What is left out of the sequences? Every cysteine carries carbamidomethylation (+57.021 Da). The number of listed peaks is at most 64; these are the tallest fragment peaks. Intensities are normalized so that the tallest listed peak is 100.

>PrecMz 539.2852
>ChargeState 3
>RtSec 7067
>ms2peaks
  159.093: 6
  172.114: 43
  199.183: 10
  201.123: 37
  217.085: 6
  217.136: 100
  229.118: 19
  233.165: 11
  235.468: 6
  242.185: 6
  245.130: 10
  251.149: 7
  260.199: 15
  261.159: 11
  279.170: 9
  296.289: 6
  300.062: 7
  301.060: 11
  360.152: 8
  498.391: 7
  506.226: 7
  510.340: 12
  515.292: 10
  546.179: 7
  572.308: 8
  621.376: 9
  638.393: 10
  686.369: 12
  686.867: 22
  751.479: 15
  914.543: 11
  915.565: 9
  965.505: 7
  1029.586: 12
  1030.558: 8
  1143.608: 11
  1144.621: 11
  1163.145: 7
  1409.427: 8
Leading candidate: MIDLNDYLQHILK [99%]
PTMs: none
Elemental formula: C73H118N18O21S
Calculated monoisotopic mass: 1614.8440 Da
Matched intensity: 62%
Backbone bonds with an ion: 9 of 12
Observed mass: 1614.834 Da
Peptide ends: one end was not made by the enzyme
Ion assignments: y2+ at 260.20; y4+ at 510.34; y5+ at 638.39; y6+ at 751.48; y7+ at 914.54; y8+ at 1029.59; y8++ at 515.29; y9+ at 1143.61; y9++ at 572.31; y11++ at 686.37; b2+ at 245.13; b3+ at 360.15; y2-H2O+ at 242.19; y5-NH3+ at 621.38; a2+ at 217.14; internal-ID-CO at 201.12; internal-ID at 229.12; internal-HI at 251.15; internal-LNDY at 506.23; y9+ M+1 at 1144.62

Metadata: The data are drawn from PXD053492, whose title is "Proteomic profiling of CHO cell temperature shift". Species: Cricetulus griseus. enzyme=trypsin. Which instrument and fragmentation? Orbitrap Eclipse and HCD.